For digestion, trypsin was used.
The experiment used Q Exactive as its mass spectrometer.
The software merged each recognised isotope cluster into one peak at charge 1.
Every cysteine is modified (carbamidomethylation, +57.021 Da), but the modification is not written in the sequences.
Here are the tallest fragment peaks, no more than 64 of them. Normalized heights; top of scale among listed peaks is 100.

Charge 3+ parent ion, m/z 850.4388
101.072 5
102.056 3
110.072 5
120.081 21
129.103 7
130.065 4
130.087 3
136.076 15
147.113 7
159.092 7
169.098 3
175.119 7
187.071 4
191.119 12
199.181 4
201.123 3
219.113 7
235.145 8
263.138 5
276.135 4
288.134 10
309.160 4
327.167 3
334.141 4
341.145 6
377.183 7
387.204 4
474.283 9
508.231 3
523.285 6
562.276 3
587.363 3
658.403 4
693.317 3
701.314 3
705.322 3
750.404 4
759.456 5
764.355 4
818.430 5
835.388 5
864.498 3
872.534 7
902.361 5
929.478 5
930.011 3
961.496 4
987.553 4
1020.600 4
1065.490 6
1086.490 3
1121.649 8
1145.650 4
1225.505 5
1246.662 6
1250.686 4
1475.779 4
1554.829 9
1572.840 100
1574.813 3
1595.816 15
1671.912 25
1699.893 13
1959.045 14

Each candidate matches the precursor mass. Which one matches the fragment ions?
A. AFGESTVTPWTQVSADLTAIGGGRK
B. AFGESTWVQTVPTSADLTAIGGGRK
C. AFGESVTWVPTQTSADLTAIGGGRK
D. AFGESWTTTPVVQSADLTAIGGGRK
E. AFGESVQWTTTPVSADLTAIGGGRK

The answer is C, AFGESVTWVPTQTSADLTAIGGGRK.

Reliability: 99%
Annotated peaks: 101.07 -> Imm-Q, 102.06 -> Imm-E, 120.08 -> Imm-F, 129.10 -> y1-H2O, 130.09 -> y1-NH3, 147.11 -> y1, 159.09 -> Imm-W, 187.07 -> int. GE, 191.12 -> a2, 201.12 -> int. VT, 219.11 -> b2, 276.14 -> b3, 288.13 -> int. TW, 327.17 -> int. PTQ, 334.14 -> int. FGE, 387.20 -> int. VTW, 474.28 -> y5, 587.36 -> y6, 658.40 -> y7, 759.46 -> y8, 872.53 -> y9, 929.48 -> y18²⁺, 987.55 -> y10, 1145.65 -> y12, 1246.66 -> y13, 1475.78 -> y15, 1554.83 -> y16-H2O, 1572.84 -> y16, 1671.91 -> y17, 1959.05 -> y19